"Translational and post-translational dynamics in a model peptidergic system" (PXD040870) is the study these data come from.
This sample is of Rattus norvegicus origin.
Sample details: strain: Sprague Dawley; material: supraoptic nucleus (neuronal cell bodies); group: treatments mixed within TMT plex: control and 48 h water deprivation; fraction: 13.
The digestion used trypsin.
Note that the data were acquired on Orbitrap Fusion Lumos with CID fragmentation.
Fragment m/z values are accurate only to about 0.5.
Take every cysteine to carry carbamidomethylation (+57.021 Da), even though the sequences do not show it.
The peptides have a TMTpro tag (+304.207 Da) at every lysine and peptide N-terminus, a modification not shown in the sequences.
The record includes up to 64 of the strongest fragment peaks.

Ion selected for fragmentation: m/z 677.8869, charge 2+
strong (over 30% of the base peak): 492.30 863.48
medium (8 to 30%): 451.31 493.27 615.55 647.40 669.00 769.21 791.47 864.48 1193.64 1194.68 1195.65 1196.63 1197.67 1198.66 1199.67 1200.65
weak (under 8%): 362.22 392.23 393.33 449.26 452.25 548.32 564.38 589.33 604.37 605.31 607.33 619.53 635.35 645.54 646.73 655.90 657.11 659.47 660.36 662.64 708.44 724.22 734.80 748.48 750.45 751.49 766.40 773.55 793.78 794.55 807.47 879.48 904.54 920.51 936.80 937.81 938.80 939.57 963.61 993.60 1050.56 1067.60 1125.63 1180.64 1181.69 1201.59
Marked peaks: 564.38 is y_4, 807.47 is y_6 +DQ, 993.60 is y_8 +SV, 362.22 is b_1 +G, 449.26 is b_2 +S, 548.32 is b_3 +V, 791.47 is b_5 +DQ, 1067.60 is b_7 +YL, 1180.64 is b_8 +L, 773.55 is b_5-H2O, 1050.56 is b_7-NH3, 669.00 is prec-H2O^2+, 1181.69 is b_8 M+1
Top hit: GSVDQYLLR
Chance of being right: 0.85
Other candidates: none found
Calculated monoisotopic mass: 1353.7577 Da; Precursor error: +1.1 ppm; Residues whose order the peaks leave open: D4-Q5, Y6-L7